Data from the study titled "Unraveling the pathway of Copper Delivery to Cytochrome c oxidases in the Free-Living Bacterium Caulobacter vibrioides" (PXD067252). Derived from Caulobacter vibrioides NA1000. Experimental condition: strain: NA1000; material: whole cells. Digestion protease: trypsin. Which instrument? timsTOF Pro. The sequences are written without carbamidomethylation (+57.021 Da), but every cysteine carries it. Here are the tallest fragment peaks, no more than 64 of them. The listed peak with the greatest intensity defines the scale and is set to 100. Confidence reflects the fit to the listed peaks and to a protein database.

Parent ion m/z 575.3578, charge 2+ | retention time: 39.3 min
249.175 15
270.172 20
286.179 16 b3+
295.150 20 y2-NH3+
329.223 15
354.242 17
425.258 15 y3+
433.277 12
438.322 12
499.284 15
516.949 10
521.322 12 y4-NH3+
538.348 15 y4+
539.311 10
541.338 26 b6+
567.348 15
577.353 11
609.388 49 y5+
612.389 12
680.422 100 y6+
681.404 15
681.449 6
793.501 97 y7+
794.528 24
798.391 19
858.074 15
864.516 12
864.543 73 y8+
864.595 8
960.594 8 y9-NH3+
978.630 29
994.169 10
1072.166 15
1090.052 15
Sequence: TAIALAALLHR [confident, 99%]
Modified residues: none | Calculated mass: 1148.7030 Da | Precursor error: -1.7 ppm | Explained intensity: 56% | Backbone bonds with an ion: 6 of 10 | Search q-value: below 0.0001 | Protein's organism: Caulobacter vibrioides | Measured neutral mass: 1148.701 Da | Residues the ladder does not order: T1-I3, L9-R11